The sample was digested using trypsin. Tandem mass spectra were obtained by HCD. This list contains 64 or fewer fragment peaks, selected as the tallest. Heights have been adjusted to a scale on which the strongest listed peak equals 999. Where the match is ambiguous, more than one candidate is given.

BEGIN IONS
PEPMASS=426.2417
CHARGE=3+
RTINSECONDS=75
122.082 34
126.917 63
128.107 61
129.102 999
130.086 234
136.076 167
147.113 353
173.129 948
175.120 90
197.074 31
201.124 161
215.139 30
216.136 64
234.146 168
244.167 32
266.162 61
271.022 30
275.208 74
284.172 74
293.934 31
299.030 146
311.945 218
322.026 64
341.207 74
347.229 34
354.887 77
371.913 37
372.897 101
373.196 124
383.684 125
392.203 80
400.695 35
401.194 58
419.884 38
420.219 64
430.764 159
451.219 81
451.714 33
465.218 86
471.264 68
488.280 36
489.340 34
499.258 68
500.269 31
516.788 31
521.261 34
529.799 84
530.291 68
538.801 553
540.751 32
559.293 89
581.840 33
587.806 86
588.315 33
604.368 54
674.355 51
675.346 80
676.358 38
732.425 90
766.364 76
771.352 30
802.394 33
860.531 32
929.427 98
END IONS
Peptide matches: {"TVTDKQDTLKK": "very strong"}
Mods: none
Bond coverage: 8 of 10
Ion assignments: [(129.102, "y1-H2O"), (130.086, "y1-NH3"), (147.113, "y1"), (173.129, "a2"), (201.124, "b2"), (215.139, "int(TL)"), (275.208, "y2"), (430.764, "y7++"), (488.280, "y8++"), (489.340, "y4"), (529.799, "y9-H2O++"), (530.291, "y9-NH3++"), (538.801, "y9++"), (604.368, "y5"), (732.425, "y6"), (771.352, "b7-NH3")]